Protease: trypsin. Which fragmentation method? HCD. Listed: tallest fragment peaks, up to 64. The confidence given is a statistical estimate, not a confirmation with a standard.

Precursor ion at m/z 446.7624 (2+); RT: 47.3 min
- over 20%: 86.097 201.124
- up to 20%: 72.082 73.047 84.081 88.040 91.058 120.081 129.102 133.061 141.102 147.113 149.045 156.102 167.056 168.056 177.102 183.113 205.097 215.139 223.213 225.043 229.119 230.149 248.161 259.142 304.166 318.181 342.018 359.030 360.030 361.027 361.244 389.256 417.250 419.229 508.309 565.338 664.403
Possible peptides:
- DIVGFITK (0.99)
Monoisotopic mass: 891.5066 Da; Precursor error: +4.1 ppm; Explained intensity: 75%; Cleavages seen: 6 of 7; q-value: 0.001; Neutral mass: 891.510 Da; Peptide ends: one end was not made by the enzyme
Labelled peaks:
* 72.08 = V immonium
* 84.08 = K-17 immonium
* 86.10 = L/I immonium
* 88.04 = a1
* 120.08 = F immonium
* 129.10 = y1-18
* 147.11 = y1
* 177.10 = int. GF-28
* 201.12 = a2
* 205.10 = int. GF
* 215.14 = int. IT
* 229.12 = b2
* 230.15 = y2-18
* 248.16 = y2
* 304.17 = int. VGF
* 318.18 = int. GFI
* 361.24 = y3
* 417.25 = int. IVGF
* 419.23 = int. GFIT
* 508.31 = y4
* 565.34 = y5
* 664.40 = y6